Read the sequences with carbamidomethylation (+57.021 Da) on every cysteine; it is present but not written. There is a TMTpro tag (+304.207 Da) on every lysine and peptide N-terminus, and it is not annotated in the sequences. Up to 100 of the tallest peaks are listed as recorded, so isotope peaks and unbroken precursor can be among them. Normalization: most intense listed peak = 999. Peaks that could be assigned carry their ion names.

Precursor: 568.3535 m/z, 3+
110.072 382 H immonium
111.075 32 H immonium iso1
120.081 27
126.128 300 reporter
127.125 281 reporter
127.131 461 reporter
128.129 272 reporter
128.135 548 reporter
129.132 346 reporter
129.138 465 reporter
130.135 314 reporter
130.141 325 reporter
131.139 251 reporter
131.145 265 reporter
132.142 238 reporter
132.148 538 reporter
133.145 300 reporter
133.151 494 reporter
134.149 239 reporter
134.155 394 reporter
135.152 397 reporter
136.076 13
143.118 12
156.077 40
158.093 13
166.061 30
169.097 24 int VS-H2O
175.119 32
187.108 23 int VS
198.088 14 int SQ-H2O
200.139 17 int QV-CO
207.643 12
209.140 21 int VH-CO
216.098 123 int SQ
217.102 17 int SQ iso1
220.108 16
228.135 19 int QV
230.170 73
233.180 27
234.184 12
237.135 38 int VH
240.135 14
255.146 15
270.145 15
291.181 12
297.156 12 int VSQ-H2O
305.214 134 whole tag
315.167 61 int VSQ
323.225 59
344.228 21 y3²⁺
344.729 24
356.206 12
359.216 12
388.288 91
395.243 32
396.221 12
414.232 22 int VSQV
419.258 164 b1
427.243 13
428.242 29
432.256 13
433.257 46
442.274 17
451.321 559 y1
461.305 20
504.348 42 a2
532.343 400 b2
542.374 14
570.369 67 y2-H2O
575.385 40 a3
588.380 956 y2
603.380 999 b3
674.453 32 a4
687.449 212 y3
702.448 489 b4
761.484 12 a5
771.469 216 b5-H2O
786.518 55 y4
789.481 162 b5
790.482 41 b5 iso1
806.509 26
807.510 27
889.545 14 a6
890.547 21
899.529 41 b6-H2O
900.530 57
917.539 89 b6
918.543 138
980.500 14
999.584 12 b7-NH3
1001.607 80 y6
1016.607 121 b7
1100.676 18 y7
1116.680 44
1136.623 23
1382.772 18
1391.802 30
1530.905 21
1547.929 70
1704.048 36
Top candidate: NLAVSQVVHK
Confidence: 99%
Modified residues: only the fixed ones
Molecular formula: C64[13C]14H133N17[15N]4O20
Mass error: -0.0 ppm
Backbone bonds with an ion: 9 of 9
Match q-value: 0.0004
Source protein: Alpha-1-antichymotrypsin (SERPINA3, P01011)
Position in protein: 351-360
Taxon: Homo sapiens
Measured neutral mass: 1702.039 Da
Residues whose order the peaks leave open: none

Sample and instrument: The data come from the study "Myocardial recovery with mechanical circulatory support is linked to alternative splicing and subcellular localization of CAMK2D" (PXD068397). The sample material stems from Homo sapiens. Proteins were digested with trypsin. Acquisition instrument: Q Exactive HF-X. Multiply charged fragments may be listed at their singly charged m/z, since the data were charge-deconvoluted.